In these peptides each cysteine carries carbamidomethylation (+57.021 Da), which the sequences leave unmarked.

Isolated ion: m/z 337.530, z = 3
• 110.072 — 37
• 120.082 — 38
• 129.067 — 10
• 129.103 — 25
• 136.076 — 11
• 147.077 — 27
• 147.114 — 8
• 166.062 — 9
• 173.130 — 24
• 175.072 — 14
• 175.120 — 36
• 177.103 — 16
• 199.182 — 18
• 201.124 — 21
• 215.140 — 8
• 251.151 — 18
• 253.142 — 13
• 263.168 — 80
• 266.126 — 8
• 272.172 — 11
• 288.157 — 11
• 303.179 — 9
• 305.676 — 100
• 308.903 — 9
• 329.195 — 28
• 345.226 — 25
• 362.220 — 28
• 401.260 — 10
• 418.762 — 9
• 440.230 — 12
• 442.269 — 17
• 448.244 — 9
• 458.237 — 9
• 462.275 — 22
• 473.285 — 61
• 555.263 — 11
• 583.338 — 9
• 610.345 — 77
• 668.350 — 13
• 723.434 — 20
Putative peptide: SSLIHQGIR, probability 0.99
Modifications: none
Elemental formula: C43H75N15O13
Calculated monoisotopic mass: 1009.5669 Da
Bond coverage: 7 of 8
Source protein: Cell division cycle protein 20 homolog (CDC20, Q12834)
Organism: Homo sapiens
Observed mass: 1009.568 Da
Residues whose order the peaks leave open: G7-I8
Annotation: 305.676 -> y5++, 610.345 -> y5, 473.285 -> y4, 110.072 -> immonium H, 175.120 -> y1, 362.220 -> y6++, 147.077 -> a2, 345.226 -> y3, 173.130 -> int SL-CO, 462.275 -> y8++, 201.124 -> int SL, 723.434 -> y6, 251.151 -> int IH, 175.072 -> b2, 288.157 -> b3, 418.762 -> y7++, 266.126 -> int HQ

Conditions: The sample was sourced from Homo sapiens. Cleavage enzyme: trypsin. Fragmentation: HCD.